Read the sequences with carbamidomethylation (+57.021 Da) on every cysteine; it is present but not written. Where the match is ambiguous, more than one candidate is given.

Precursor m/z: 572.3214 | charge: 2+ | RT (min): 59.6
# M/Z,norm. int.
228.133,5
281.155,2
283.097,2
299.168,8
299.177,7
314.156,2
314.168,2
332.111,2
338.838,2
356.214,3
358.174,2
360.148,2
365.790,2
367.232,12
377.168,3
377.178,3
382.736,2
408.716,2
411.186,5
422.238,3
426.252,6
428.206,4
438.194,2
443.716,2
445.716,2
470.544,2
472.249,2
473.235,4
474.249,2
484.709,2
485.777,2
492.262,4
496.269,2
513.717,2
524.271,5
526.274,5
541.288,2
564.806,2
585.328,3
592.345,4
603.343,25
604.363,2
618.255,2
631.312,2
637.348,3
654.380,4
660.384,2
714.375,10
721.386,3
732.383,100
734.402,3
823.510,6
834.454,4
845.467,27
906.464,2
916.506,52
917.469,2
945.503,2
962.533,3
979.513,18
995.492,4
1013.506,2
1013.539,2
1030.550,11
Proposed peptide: INAIEIISDR (confidence 99%)
Molecular formula: C49H86N14O17
Mass error: -1.1 ppm
Matched intensity: 65%
Backbone bonds with an ion: 7 of 9
Protein: Heterogeneous nuclear ribonucleoproteins A2/B1 (LOC538435, A0A3Q1NDV9)
Organism: Bos taurus
Annotated peaks:
228.133 → b2
281.155 → b3-H2O
299.168 → b3
314.168 → int. AIE
356.214 → int. IEI
360.148 → y3-NH3
377.178 → y3
472.249 → y4-H2O
473.235 → y4-NH3
524.271 → b5-NH3
585.328 → y5-H2O
603.343 → y5
637.348 → b6-NH3
654.380 → b6
714.375 → y6-H2O
732.383 → y6
845.467 → y7
916.506 → y8
1030.550 → y9

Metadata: Material from Bos taurus was analysed. For digestion, trypsin was used. What were the spectra measured on? timsTOF.